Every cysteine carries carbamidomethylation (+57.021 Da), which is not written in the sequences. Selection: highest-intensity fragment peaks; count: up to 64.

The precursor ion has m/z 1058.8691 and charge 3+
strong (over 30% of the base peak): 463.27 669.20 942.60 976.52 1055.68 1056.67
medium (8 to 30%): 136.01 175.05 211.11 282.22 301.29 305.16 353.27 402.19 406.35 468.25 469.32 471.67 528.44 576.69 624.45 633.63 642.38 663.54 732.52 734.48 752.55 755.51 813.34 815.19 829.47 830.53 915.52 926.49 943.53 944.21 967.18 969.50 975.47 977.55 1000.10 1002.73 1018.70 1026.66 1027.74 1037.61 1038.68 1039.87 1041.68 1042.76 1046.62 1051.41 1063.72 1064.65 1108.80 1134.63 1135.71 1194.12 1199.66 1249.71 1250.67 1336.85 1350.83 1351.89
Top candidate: HYTPTASALLPLAVSSSQTDASGANASLSASAK
Posterior probability: 99%
Runners-up: none
Mods: none | Mass error: +0.4 ppm | Cleavages seen: 16 of 32 | Taxon: Toxoplasma gondii
Peak labels: 305.16 [y3]; 463.27 [y5]; 663.54 [y7]; 734.48 [y8]; 976.52 [y11]; 1063.72 [y12]; 1134.63 [y13]; 1249.71 [y14]; 1350.83 [y15]; 301.29 [b2]; 402.19 [b3]; 829.47 [b8]; 942.60 [b9]; 1055.68 [b10]; 528.44 [b10++]; 633.63 [b12++]; 1336.85 [b13]; 669.20 [b13++]; 1046.62 [y12-NH3]; 1037.61 [b10-H2O]; 136.01 [imm. Y]; 830.53 [b8 isotope]; 943.53 [b9 isotope]; 977.55 [y11 isotope]; 1038.68 [b10-H2O isotope]; 1064.65 [y12 isotope]; 1135.71 [y13 isotope]; 1250.67 [y14 isotope]; 1351.89 [y15 isotope]

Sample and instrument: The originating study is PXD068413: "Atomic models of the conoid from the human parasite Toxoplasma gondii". Sample species: Toxoplasma gondii. Proteolysis: trypsin. Data acquired on Orbitrap Eclipse. MS2 resolution: low (0.5 m/z tolerance).